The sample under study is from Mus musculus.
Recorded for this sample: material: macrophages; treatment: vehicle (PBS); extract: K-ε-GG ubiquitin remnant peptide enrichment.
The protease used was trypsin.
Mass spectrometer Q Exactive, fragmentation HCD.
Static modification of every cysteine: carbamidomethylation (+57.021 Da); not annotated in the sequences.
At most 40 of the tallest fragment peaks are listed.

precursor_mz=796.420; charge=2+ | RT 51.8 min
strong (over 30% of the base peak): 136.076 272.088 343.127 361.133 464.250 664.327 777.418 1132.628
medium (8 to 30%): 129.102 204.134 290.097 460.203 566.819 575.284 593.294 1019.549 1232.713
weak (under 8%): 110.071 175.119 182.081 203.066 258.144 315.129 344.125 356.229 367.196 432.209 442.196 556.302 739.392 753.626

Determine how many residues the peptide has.
It has 14 residues.

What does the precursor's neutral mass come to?
1590.825 Da, found by subtracting 1.00728 from the m/z and multiplying the difference by 2.

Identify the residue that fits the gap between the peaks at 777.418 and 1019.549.
The spacing comes out at 242.131. That corresponds to lysine (K) with a diglycine remnant of ubiquitin, residue mass 242.138.

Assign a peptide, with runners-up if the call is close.
SDSAVLK[+114.0429]LAEPYGK
Confidence: 99%
Also possible: none close

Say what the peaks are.
- y4, 464.250
- imm. Y, 136.076
- b4-H2O, 343.127
- y9, 1132.628
- y7, 777.418
- y6, 664.327
- b3-H2O, 272.088
- b4, 361.133
- y8, 1019.549
- b5, 460.203
- y2, 204.134
- b3, 290.097
- y5-H2O, 575.284
- y5, 593.294
- y1-H2O, 129.102
- y9 2+, 566.819
- internal SAV, 258.144
- y3, 367.196
- b5-H2O, 442.196
- internal LK[+114.0429], 356.229
- b2, 203.066
- a5, 432.209

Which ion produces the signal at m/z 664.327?
m/z 664.327, ion y6, the last 6 residues (AEPYGK), charge 1+.

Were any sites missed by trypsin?
Missed sites: 0.

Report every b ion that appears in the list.
b2, b3, b4 and b5.